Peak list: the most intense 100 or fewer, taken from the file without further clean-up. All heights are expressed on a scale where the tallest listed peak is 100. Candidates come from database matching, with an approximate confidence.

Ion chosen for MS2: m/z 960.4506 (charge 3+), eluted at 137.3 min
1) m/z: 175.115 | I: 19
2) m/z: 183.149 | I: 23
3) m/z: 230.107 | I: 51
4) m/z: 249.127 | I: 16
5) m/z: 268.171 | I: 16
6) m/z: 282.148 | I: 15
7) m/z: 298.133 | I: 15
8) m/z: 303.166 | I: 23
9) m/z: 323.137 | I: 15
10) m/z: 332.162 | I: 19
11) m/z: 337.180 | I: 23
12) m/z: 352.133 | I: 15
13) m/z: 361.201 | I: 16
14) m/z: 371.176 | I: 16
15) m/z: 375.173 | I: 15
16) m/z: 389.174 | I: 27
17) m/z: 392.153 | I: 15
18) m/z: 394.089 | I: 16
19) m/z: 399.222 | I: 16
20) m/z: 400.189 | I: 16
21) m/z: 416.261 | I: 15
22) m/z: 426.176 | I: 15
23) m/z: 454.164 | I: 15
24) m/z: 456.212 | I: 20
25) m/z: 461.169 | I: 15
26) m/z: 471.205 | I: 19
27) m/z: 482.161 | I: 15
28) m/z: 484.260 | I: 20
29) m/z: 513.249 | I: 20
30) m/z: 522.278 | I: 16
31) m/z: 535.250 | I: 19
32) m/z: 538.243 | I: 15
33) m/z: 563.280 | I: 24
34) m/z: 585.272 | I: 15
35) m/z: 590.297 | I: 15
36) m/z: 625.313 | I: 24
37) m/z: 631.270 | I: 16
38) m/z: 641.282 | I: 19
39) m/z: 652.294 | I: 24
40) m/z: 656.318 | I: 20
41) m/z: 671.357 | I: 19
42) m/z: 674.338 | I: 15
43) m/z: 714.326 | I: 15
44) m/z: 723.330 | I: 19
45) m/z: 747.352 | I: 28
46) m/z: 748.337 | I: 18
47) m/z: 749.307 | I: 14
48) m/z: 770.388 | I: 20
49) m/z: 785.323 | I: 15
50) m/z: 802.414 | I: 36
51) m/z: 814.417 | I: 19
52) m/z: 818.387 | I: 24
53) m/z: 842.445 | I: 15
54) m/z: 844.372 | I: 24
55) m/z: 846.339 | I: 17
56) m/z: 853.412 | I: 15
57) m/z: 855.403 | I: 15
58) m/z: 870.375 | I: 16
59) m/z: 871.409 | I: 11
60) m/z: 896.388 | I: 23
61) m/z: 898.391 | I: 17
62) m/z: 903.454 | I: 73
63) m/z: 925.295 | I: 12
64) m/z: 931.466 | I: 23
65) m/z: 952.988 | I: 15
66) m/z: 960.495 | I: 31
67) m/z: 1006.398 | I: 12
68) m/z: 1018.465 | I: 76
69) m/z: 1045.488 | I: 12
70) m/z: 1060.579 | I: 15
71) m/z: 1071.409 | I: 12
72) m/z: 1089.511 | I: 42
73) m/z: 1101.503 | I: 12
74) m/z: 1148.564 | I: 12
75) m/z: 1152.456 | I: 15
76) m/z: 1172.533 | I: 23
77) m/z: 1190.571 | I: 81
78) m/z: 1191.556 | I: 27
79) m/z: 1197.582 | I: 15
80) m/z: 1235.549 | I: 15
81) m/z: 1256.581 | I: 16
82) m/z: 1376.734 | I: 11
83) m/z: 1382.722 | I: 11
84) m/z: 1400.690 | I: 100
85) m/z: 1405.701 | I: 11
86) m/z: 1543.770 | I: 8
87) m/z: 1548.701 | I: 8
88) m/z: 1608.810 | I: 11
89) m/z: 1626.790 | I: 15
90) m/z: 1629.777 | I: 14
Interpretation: TQMSFGLNTGDTPEPLTADTQEEIQR
Match confidence: 0.90
PTMs: none | Chemical formula: C120H191N33O47S | Theoretical neutral mass: 2878.3291 Da | Error: +0.3 ppm | Explained intensity: 30% | Bonds covered: 9 of 25 | Measured neutral mass: 2878.330 Da | Stretches of unproven order: T1-T12, P13-E14, P15-L16, I24-R26
Peaks accounted for: y3 at 416.261, y5 at 674.338, b7-H2O at 747.352, b7-NH3 at 748.337, y6 at 802.414, y15-H2O++ at 855.403, y7 at 903.454, y8 at 1018.465, y9 at 1089.511, y10-H2O at 1172.533, y10 at 1190.571, b12-H2O at 1235.549, y12 at 1400.690, y14-H2O at 1608.810, y14 at 1626.790

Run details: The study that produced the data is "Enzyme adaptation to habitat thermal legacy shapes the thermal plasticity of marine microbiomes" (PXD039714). The sample: organism: marine sediment microbial community; material: marine sediment proteome. Protease used: trypsin. For these measurements the instrument was TripleTOF 5600.